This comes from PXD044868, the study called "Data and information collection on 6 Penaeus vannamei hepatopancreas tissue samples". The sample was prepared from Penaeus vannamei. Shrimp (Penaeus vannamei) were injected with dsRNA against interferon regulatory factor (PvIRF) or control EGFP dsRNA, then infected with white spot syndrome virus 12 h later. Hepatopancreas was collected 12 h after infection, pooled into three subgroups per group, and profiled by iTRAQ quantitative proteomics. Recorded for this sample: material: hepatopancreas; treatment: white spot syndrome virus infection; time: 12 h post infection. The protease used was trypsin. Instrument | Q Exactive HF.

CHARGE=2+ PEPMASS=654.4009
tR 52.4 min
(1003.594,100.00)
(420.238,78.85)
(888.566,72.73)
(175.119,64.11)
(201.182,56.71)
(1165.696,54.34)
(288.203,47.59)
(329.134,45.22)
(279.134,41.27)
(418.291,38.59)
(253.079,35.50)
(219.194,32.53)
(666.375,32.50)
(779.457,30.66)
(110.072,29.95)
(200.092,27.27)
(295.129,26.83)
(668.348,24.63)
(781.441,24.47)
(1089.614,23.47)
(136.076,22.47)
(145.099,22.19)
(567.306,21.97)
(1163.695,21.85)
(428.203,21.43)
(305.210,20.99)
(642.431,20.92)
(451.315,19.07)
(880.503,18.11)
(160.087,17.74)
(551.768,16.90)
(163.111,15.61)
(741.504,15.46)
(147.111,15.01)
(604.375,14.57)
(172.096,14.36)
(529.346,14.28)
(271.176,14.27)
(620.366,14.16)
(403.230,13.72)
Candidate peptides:
- [+304.2054]-DFVLLQLR [confident]
Mods: an iTRAQ 8-plex tag on the N-terminus
Formula: C54[13C]7H102N15[15N]O15
Precursor mass error: -3.3 ppm
Bond coverage: 6 of 7
Protein match: Putative laminin A chain (C7M84_011963, A0A423T016)
Location: 233-240
Organism: Penaeus vannamei
Neutral mass: 1306.787 Da
Order not fixed by the main ion series: L5-Q6
Assignments: 175.119 is y1; 271.176 is y2-NH3; 288.203 is y2; 305.210 is whole tag; 420.238 is b1; 529.346 is y4; 567.306 is b2; 642.431 is y5; 666.375 is b3; 741.504 is y6; 779.457 is b4; 888.566 is y7